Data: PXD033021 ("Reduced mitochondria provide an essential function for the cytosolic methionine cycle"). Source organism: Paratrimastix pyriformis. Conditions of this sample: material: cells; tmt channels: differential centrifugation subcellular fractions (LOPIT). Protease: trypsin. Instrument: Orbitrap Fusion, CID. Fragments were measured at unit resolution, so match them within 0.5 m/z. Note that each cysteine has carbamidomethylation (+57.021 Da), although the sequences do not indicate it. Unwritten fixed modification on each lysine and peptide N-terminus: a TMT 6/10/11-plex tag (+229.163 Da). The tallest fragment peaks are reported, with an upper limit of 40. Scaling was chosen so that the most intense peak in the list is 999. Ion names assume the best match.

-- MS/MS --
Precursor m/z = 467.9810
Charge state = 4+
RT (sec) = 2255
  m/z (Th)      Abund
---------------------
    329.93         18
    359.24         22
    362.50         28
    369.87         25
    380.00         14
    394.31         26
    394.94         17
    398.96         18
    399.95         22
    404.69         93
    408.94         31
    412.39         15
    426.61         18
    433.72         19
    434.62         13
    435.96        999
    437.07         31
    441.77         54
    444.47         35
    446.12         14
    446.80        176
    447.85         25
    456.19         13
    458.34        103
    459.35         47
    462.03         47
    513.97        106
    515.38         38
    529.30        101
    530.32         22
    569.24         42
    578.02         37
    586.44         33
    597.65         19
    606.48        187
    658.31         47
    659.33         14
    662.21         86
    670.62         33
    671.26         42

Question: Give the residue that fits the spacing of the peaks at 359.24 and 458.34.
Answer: Spacing 99.10 -> valine (V), residue mass 99.07.

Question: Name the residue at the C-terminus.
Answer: Arginine (R).

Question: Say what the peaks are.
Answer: 513.97 -> y(8)^2; 404.69 -> y(10)^3 +GQ; 359.24 -> b(1) +E; 458.34 -> b(2) +V; 529.30 -> b(3) +A; 606.48 -> y(10)^2 or b(9)^2; 530.32 -> b(3) 13C

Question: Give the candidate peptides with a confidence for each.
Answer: EVAEGQCAHHFQAR (prob. 99%)

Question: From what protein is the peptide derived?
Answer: Flagellar associated protein (PAPYR_4314, A0ABQ8UMR4), residues 565 to 578.

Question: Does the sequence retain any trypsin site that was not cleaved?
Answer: Zero.

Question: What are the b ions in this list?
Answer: b1, b2 and b3.